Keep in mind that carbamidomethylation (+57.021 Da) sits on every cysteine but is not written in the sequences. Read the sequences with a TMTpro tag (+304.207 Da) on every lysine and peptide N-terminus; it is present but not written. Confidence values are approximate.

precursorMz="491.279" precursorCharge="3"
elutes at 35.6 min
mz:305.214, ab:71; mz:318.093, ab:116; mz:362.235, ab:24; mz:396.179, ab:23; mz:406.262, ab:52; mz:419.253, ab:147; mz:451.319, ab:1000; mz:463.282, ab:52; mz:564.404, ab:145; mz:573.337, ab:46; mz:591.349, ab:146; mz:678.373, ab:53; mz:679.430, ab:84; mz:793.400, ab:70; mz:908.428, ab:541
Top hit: NATSDDIK [0.99]
Elemental formula: C50[13C]14H108N12[15N]4O22; Calculated mass: 1470.8175 Da; Matched intensity: 88%; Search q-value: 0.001; Source protein: DnaJ homolog subfamily C member 5 (DNAJC5, Q9H3Z4); Location: 25-32; Precursor neutral mass: 1470.815 Da
Marked peaks:
  451.319 y1
  564.404 y2
  679.430 y3
  419.253 b1
  678.373 b4
  793.400 b5
  908.428 b6
  573.337 b3-H2O
  318.093 internal-SDD
  305.214 tag ion

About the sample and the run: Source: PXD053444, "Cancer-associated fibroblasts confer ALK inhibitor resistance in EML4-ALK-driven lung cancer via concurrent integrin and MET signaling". Sample species: Homo sapiens. The study asks how cancer-associated fibroblasts make EML4-ALK-driven non-small cell lung cancer cells resistant to ALK kinase inhibitors. Cell-type-specific labelling with amino acid precursors (CTAP) was combined with TMTpro 16-plex expression proteomics to compare cancer cells in monoculture and in coculture with fibroblasts, treated with vehicle (DMSO) or an ALK inhibitor, with 4 replicates each. All runs here are high-pH fractions of one multiplexed pool. The sample: run type: fraction series; extract: whole proteome (no phospho-enrichment); tmt channels: vehicle (DMSO) or ALK inhibitor (AL1), monoculture or coculture with fibroblasts, 4 replicates each; fraction: 09. Proteins were cut into peptides with trypsin. The data come from Q Exactive.